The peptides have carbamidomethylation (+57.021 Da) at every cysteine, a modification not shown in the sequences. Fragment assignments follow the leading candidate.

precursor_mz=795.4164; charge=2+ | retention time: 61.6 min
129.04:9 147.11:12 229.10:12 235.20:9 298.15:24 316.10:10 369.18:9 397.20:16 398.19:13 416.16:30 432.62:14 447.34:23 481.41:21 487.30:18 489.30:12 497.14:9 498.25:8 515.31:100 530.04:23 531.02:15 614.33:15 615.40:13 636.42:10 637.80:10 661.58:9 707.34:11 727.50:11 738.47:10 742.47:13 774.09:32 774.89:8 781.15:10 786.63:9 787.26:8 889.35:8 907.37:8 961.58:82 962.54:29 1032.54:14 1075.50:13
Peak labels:
- 129.04: y_1-H2O
- 147.11: y_1
- 229.10: b_3
- 298.15: b_4-H2O
- 316.10: b_4
- 397.20: b_5-H2O
- 481.41: y_9^2
- 515.31: y_5
- 614.33: y_6
- 637.80: y_12^2
- 727.50: y_7
- 738.47: y_15^2
- 786.63: p-H2O^2
- 961.58: y_9
- 962.54: y_9+i
- 1075.50: b_11
Proposed sequence: (+43.01)-AGGSVDVPHLVPAAEK
Confidence: very likely
Modifications: carbamylation on the N-terminus
Matched intensity: 54%
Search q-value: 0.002
Protein: Large ribosomal subunit protein uL15 (rplO, A0ABU5LV85)
Location: 144-159
Measured neutral mass: 1588.818 Da
Residues the ladder does not order: V5-V7, P8-H9, P12-E15

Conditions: The study covers Rhizobium sp. Leaf68 and Sphingomonas sp. Leaf257. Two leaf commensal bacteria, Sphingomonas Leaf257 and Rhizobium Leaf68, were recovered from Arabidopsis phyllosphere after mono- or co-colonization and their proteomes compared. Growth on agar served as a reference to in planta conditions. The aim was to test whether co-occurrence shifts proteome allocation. The sample was digested using trypsin. MS2 spectra: HCD, acquired on Orbitrap Fusion. Low-resolution MS/MS; allow 0.5 m/z on fragment masses.